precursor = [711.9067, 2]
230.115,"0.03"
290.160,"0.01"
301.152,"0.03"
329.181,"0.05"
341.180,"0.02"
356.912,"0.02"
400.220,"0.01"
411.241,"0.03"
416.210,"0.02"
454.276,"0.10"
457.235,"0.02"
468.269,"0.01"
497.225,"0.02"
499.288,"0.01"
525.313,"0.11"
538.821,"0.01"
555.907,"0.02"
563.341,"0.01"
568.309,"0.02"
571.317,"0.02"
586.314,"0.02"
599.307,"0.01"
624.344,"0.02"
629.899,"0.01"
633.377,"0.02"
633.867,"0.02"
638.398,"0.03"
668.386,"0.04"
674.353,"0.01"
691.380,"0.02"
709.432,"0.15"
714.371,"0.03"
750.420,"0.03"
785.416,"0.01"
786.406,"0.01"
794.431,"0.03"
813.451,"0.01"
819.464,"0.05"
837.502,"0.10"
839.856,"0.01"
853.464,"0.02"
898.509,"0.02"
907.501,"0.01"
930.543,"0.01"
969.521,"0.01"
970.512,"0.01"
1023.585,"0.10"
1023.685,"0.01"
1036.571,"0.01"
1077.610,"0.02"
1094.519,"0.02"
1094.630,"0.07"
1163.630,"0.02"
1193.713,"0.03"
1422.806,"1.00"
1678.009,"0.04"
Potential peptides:
1) SAAVAK[+58.0055]QALAHGLK [75%]
Neutral mass: 1421.799 Da
Fragment annotation:
p	1422.806
y7	709.432
y5	525.313
y4	454.276
y8	837.502
y9	1023.585
y10	1094.630
b4	329.181
y13^2+	668.386
y6	638.398
b3	230.115
y11	1193.713
b7	714.371
b6	586.314
b6-18	568.309
b12	1163.630
y10-17	1077.610
b9	898.509
b5	400.220
b10	969.521
b8	785.416
int K[+58.0055]QAL	499.288

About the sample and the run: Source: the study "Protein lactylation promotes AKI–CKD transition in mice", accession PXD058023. Species of origin: Mus musculus. Sample conditions: material: kidney. The proteins underwent trypsin digestion. Tandem mass spectra were obtained on timsTOF Pro. Note that fragments of known charge are reported as if singly charged.